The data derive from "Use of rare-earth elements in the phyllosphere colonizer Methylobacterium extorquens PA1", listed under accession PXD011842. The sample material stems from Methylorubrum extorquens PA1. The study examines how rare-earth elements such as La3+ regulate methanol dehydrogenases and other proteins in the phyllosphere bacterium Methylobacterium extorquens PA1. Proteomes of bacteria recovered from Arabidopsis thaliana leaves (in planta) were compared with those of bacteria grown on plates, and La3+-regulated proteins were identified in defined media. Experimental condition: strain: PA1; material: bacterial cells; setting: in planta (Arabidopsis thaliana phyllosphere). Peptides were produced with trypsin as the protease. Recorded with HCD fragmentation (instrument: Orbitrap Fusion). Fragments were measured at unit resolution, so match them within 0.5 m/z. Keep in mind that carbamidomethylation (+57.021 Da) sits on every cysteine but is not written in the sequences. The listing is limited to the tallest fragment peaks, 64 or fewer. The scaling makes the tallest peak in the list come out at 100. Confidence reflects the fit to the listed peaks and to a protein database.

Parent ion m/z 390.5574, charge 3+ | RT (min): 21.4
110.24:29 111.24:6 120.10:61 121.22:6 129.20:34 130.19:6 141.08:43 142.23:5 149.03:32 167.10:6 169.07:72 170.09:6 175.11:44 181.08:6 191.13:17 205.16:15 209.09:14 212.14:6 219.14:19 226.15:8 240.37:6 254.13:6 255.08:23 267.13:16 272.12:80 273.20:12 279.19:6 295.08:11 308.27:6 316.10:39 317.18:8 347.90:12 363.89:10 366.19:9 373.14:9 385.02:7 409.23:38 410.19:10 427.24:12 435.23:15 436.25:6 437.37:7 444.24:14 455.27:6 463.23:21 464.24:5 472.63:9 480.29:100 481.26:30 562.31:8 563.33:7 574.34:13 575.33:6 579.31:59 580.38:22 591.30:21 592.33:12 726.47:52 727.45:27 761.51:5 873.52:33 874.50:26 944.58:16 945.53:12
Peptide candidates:
1) KPAFFVAHPR (99%)
Modified residues: none
Mass error: -0.2 ppm
Explained intensity: 63%
Backbone bonds with an ion: 9 of 9
Measured neutral mass: 1168.650 Da
Stretches of unproven order: none
Explained peaks: 175.11 y1; 272.12 y2; 409.23 y3; 205.16 y3++; 480.29 y4; 579.31 y5; 726.47 y6; 363.89 y6++; 873.52 y7; 437.37 y7++; 944.58 y8; 472.63 y8++; 347.90 y9+++; 226.15 b2; 149.03 b3++; 444.24 b4; 591.30 b5; 761.51 b7; 254.13 y2-H2O; 463.23 y4-NH3; 562.31 y5-NH3; 209.09 b2-NH3; 279.19 b3-H2O; 427.24 b4-NH3; 574.34 b5-NH3; 120.10 Imm-F; 410.19 y3 isotope; 464.24 y4-NH3 isotope; 481.26 y4 isotope; 575.33 b5-NH3 isotope; 580.38 y5 isotope; 727.45 y6 isotope; 945.53 y8 isotope